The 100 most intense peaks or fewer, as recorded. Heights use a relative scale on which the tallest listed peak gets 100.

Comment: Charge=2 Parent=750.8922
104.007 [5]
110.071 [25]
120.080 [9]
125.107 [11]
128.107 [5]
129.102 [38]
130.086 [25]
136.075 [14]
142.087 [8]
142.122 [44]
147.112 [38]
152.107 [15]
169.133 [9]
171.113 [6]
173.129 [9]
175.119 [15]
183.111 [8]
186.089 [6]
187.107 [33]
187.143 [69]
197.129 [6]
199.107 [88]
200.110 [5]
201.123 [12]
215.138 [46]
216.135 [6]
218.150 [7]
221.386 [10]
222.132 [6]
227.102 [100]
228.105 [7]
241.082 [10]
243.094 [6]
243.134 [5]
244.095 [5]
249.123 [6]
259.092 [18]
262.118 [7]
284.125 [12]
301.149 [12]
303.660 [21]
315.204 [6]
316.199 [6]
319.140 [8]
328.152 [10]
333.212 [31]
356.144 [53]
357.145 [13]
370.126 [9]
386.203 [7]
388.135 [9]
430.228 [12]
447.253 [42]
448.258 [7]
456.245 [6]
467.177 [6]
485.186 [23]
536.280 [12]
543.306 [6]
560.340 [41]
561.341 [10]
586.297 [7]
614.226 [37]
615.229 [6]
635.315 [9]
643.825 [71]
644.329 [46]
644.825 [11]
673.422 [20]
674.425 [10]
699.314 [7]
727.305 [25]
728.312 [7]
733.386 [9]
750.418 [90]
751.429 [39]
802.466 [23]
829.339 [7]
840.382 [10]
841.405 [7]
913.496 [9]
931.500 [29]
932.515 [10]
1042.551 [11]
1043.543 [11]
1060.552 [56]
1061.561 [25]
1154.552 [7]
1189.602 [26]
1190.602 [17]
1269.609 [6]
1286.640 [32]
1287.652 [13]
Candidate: LTPEEEEILNK[+58.0055]K
Probability correct: 75%
Could also be: -
Annotated peaks:
y1	147.112
y2	333.212
y3	447.253
y4	560.340
y5	673.422
y6	802.466
y7	931.500
y8	1060.552
y9	1189.602
y10	1286.640
y10++	643.825
b2	215.138
b6	699.314
y1-H2O	129.102
y1-NH3	130.086
y2-H2O	315.204
y3-NH3	430.228
y4-NH3	543.306
y7-H2O	913.496
y8-H2O	1042.551
y9-H2O++	586.297
y10-NH3	1269.609
y10-NH3++	635.315
b2-H2O	197.129
a2	187.143
internal-TP-CO	171.113
internal-TP	199.107
internal-PE	227.102
internal-EE-H2O	241.082
internal-EI	243.134
internal-EE	259.092
internal-NK[+58.0055]	301.149
internal-TPE	328.152
internal-PEE	356.144
internal-EEE-H2O	370.126
internal-EEE	388.135
internal-PEEE	485.186
internal-PEEEE	614.226
internal-TP iso1	200.110
internal-PE iso1	228.105
internal-PEE iso1	357.145
y3 iso1	448.258
y4 iso1	561.341
internal-PEEEE iso1	615.229
y10++ iso1	644.329
y10++ iso2	644.825
y5 iso1	674.425
y8 iso1	1061.561
y9 iso1	1190.602
y10 iso1	1287.652

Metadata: The study's record names Caenorhabditis elegans and Homo sapiens. Cleavage enzyme: trypsin. The measurements used Q Exactive HF as the mass spectrometer and HCD for fragmentation.